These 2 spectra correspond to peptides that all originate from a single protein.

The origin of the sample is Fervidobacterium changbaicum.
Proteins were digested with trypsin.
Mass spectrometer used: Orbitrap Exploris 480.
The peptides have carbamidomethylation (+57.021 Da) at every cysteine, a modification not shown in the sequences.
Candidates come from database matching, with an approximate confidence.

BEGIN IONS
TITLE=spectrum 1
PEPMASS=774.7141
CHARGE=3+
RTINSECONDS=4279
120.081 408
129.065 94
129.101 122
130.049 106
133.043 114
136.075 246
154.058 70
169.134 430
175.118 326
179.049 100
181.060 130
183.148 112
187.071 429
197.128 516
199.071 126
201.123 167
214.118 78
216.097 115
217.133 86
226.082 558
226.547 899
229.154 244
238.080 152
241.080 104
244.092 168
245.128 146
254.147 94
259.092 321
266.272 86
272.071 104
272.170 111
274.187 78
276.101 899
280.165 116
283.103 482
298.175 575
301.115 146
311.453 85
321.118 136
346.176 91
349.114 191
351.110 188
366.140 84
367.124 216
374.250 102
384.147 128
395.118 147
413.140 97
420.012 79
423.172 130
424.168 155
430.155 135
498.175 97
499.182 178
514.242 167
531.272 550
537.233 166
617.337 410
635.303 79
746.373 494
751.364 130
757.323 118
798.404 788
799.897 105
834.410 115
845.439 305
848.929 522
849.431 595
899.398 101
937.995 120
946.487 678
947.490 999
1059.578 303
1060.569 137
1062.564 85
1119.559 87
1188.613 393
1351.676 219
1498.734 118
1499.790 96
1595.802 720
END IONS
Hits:
1) ENGEPVTPFYEITVEGGEAKR (high, 99%)
Fragment matches: imm F at 120.08 | imm Y at 136.08 | y1 at 175.12 | a2 at 216.10 | b2-H2O at 226.08 | b2 at 244.09 | int(PVT-H2O) at 280.17 | b3-H2O at 283.10 | int(PVT) at 298.18 | b3 at 301.12 | int(TPF) at 346.18 | y3 at 374.25 | b4 at 430.16 | int(PFYE) at 537.23 | y6 at 617.34 | y7 at 746.37 | int(PFYEIT) at 751.36 | y14(2+) at 798.40 | y8 at 845.44 | y15(2+) at 848.93 | y15(2+)+i at 849.43 | y17-H2O(2+) at 938.00 | y9 at 946.49 | y10 at 1059.58 | y11 at 1188.61 | y12 at 1351.68 | y13 at 1498.73 | y14 at 1595.80

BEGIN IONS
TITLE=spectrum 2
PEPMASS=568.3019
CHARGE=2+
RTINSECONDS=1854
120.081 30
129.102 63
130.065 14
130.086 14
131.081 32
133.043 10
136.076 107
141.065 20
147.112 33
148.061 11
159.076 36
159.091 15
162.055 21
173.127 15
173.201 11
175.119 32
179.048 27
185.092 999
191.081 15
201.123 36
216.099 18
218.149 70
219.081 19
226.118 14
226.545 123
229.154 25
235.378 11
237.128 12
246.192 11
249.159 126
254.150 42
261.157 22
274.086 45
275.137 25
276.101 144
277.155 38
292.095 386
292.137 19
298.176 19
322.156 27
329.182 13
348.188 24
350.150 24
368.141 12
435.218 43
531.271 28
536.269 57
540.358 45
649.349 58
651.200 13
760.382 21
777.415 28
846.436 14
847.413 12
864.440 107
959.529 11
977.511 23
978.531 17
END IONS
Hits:
1) GTLSQLTSSNK (high, 99%)
Fragment matches: y1-H2O at 129.10 | y1-NH3 at 130.09 | a2 at 131.08 | b2-H2O at 141.07 | y1 at 147.11 | b2 at 159.08 | b3-H2O at 254.15 | y2 at 261.16 | y3 at 348.19 | y4 at 435.22 | y10-NH3(2+) at 531.27 | y5 at 536.27 | y6 at 649.35 | y7-NH3 at 760.38 | y7 at 777.42 | y8-H2O at 846.44 | y8-NH3 at 847.41 | y8 at 864.44 | y9 at 977.51

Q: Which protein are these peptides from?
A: S9 family peptidase (CBS1_05300, A0ABX5QRZ7).

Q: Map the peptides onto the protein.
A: GTLSQLTSSNK (53-63), ENGEPVTPFYEITVEGGEAKR (90-110).

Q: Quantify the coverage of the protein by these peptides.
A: Coverage: 32 of 665 residues, 5%.